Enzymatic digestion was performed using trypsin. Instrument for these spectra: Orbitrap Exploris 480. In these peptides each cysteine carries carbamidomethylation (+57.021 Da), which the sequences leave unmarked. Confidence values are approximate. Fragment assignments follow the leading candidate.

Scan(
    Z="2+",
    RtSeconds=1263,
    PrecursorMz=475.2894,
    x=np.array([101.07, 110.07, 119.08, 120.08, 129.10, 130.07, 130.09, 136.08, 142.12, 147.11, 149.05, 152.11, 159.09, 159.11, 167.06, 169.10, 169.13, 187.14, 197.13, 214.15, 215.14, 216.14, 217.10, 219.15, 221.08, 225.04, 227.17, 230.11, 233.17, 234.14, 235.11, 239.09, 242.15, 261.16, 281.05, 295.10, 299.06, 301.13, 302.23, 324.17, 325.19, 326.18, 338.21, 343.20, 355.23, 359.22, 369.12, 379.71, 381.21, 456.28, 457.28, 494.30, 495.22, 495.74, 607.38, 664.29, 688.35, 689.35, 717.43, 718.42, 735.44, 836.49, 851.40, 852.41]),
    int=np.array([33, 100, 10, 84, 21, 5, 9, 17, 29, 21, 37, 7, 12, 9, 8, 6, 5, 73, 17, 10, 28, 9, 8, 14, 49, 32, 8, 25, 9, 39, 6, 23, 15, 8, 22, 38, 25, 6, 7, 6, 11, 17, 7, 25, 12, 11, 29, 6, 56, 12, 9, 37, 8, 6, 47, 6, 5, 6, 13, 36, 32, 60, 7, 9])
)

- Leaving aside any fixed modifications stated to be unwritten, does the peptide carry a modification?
  None to report.

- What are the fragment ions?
  147.11 = y1 | 234.14 = y2 | 381.21 = y3 | 494.30 = y4 | 607.38 = y5 | 735.44 = y6 | 836.49 = y7 | 215.14 = b2 | 343.20 = b3 | 456.28 = b4 | 129.10 = y1-H2O | 130.09 = y1-NH3 | 216.14 = y2-H2O | 717.43 = y6-H2O | 718.42 = y6-NH3 | 359.22 = y6-H2O++ | 197.13 = b2-H2O | 325.19 = b3-H2O | 187.14 = a2 | 214.15 = int. QL-CO | 217.10 = int. FS-H2O | 227.17 = int. LL | 230.11 = int. TQ | 233.17 = int. LF-CO | 235.11 = int. FS | 242.15 = int. QL | 261.16 = int. LF | 355.23 = int. QLL | 101.07 = immonium Q | 120.08 = immonium F

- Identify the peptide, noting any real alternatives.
  1. ITQLLFSK: 0.99